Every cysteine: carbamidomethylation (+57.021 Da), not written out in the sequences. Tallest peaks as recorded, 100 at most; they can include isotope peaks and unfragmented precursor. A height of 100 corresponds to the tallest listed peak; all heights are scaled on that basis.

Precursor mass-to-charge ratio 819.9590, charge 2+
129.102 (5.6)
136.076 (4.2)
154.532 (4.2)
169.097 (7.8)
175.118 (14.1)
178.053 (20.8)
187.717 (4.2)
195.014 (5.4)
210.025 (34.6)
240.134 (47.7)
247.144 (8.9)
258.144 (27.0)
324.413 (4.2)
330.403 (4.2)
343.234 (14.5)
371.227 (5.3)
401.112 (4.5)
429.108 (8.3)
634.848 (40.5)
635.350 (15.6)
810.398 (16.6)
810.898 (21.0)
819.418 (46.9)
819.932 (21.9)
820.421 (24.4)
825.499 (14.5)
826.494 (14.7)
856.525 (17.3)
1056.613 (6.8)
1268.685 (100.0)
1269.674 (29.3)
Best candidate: VSAIPDEAPTELLRK
Conf.: good
Mods: none; Share of listed intensity explained: 48%; Backbone bonds with an ion: 4 of 14; Source protein: Solute-binding protein family 3/N-terminal domain-containing protein (PA3313, Q9HYT1); Protein's organism: Pseudomonas aeruginosa; Residues the ladder does not order: V1-A3, P5-D6, E7-A8, P9-K15
Peak identities: 1268.685 is y11, 240.134 is b3-18, 634.848 is y11^2+, 258.144 is b3, 856.525 is y7, 635.350 is y11^2+ isotope, 343.234 is a4, 169.097 is b2-18, 1056.613 is y9, 129.102 is y1-18, 371.227 is b4

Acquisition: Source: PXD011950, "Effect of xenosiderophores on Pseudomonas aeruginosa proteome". Taxon: Pseudomonas aeruginosa PAO1. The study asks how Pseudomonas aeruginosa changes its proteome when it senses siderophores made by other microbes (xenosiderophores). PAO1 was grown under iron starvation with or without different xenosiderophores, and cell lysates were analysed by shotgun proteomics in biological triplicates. Recorded for this sample: strain: PAO1; material: cell lysate; medium: iron-starvation medium. Cleaved with trypsin. The data come from Q Exactive.